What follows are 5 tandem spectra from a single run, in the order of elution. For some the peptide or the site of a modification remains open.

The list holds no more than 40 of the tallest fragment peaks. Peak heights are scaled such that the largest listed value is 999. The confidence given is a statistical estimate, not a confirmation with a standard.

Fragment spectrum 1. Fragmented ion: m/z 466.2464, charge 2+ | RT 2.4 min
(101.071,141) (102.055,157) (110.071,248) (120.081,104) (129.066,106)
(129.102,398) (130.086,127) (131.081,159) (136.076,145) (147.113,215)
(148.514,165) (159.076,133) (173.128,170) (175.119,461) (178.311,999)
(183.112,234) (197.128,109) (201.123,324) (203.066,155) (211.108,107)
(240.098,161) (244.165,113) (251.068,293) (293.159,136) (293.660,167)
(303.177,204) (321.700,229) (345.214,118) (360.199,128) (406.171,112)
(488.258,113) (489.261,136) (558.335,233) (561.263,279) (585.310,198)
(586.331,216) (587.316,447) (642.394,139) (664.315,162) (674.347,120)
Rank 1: KELEEQR
Assignment confidence: 70%
Assignments:
101.071,Imm-Q
102.055,Imm-E
175.119,y1
303.177,y2
561.263,y4
674.347,y5

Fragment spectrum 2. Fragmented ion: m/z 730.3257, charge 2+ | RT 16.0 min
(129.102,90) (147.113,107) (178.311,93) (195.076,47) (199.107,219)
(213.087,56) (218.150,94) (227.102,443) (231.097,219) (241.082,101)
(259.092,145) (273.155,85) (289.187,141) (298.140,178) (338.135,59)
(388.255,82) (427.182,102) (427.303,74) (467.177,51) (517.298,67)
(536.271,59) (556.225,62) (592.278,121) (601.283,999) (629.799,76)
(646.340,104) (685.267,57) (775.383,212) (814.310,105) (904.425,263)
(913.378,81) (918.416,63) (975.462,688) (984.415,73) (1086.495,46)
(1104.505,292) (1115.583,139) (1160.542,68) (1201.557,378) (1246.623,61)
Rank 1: not identified

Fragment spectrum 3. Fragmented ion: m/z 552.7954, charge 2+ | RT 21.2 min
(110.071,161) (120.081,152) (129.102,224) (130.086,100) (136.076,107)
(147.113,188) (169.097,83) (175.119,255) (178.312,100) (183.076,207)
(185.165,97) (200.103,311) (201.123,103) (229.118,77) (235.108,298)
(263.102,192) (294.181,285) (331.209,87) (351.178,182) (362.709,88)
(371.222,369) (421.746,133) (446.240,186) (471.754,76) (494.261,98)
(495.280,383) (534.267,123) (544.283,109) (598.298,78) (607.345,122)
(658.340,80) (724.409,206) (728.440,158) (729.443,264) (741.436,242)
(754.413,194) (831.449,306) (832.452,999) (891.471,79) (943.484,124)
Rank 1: unidentified

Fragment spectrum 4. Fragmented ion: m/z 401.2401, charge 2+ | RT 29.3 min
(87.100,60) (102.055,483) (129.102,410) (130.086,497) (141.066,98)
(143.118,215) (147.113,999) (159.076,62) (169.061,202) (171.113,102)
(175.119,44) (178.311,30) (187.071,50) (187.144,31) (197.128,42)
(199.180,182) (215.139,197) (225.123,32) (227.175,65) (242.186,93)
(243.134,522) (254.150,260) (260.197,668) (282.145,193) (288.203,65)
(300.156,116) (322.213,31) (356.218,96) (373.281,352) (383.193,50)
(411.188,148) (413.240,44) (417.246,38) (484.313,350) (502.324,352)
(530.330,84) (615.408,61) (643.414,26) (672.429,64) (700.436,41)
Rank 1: EGLELLK
Assignment confidence: 95%
Modified residues: none
Bonds covered: 6 of 6
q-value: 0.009
Assignments:
102.055,a1
129.102,y1-H2O
130.086,y1-NH3
143.118,int(GL-CO)
147.113,y1
159.076,a2
169.061,b2-H2O
171.113,int(GL)
187.071,b2
199.180,int(LL-CO)
215.139,int(LE-CO)
225.123,int(LE-H2O)
227.175,int(LL)
242.186,y2-H2O
243.134,int(LE)
260.197,y2
282.145,b3-H2O
300.156,b3
356.218,int(LEL)
373.281,y3
411.188,b4-H2O
413.240,int(GLEL)
484.313,y4-H2O
502.324,y4
615.408,y5
672.429,y6

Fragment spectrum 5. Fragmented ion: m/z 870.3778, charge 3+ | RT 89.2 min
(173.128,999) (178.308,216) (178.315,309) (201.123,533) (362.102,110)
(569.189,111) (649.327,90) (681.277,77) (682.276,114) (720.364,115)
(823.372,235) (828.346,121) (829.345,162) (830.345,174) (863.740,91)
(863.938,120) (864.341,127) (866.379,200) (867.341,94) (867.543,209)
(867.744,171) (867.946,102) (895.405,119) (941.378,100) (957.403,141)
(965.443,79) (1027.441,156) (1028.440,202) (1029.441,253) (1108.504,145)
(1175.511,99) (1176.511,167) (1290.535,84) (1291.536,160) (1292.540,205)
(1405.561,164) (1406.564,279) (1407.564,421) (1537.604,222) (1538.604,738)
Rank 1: no confident match

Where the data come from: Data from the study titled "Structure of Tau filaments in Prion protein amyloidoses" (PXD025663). This sample is of Homo sapiens origin. Sarkosyl-insoluble Tau from frontal cortex grey matter; urea denaturation, TCEP/chloroacetamide, trypsin/Lys-C digestion, Sep-Pak cleanup; 90 min nanoLC on 25 cm EasySpray C18, Orbitrap Fusion Lumos DDA with CID or EThcD/HCD decision tree. Recorded for this sample: material: frontal cortex; clinical group: Alzheimer disease; extract: sarkosyl-insoluble Tau fraction. Proteins were cut into peptides with trypsin. The measurements used Orbitrap Fusion Lumos as the mass spectrometer and HCD for fragmentation.